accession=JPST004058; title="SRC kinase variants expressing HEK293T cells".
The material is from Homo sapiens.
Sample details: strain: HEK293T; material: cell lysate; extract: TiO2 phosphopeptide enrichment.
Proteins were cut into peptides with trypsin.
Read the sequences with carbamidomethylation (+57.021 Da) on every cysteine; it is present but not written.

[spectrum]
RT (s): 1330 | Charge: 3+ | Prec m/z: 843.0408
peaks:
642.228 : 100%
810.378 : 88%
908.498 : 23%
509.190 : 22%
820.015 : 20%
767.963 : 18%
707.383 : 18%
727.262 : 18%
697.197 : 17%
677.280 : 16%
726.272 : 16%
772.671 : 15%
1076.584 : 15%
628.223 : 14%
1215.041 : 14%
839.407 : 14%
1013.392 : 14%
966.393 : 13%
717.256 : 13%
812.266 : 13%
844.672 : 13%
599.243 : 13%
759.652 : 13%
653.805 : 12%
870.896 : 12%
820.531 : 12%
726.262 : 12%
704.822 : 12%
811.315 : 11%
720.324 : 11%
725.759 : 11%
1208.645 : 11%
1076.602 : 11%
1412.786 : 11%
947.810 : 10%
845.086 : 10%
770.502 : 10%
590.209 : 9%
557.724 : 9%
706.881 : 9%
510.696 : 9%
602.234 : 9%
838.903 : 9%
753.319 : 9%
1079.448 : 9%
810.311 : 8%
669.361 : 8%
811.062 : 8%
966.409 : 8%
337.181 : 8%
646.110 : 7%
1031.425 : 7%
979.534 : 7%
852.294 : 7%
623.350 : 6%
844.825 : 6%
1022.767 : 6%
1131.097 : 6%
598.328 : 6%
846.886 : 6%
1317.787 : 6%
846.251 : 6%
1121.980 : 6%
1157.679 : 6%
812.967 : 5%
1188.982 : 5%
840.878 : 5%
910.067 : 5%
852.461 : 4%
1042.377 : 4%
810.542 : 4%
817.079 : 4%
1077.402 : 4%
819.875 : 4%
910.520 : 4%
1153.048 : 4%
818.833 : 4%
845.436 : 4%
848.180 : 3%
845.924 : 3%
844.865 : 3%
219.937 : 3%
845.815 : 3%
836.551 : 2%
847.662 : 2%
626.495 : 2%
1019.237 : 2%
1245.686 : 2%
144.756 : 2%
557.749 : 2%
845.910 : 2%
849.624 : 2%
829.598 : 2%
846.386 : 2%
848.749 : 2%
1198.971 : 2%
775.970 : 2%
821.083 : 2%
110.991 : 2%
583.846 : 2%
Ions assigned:
598.33  y6
669.36  y7 +A
908.50  y10 +PAA
979.53  y11 +A
1076.58  y12 +P
1412.79  y16
706.88  y16(2+)
838.90  y18(2+) +PS[+79.9663]
642.23  b9(2+)
726.26  b11(2+) +PA
810.31  b13(2+) +PA
753.32  b5-H3PO4
509.19  b7-H3PO4(2+)
557.72  b8-H3PO4(2+)
677.28  b11-H3PO4(2+)
717.26  b11-H2O(2+)
810.38  precursor-H3PO4(3+)
839.41  y18(2+) M+1
Proposed peptides:
#1 Y[+79.9663]RQRS[+79.9663]PS[+79.9663]PAPAPAPAAAAGPPTR [very likely, 85%]
Modifications: phosphorylation on Y1, phosphorylation on S5 and phosphorylation on S7 | Calculated monoisotopic mass: 2526.0971 Da | Precursor error: +1.4 ppm | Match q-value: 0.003 | Protein match: Splicing factor, arginine/serine-rich 19 (SCAF1, Q9H7N4) | Position in protein: 494-516 | Species: Homo sapiens | Residues the ladder does not order: Y1-S5, P6-S7, P8-A9, P10-A11, P14-A16, A18-R23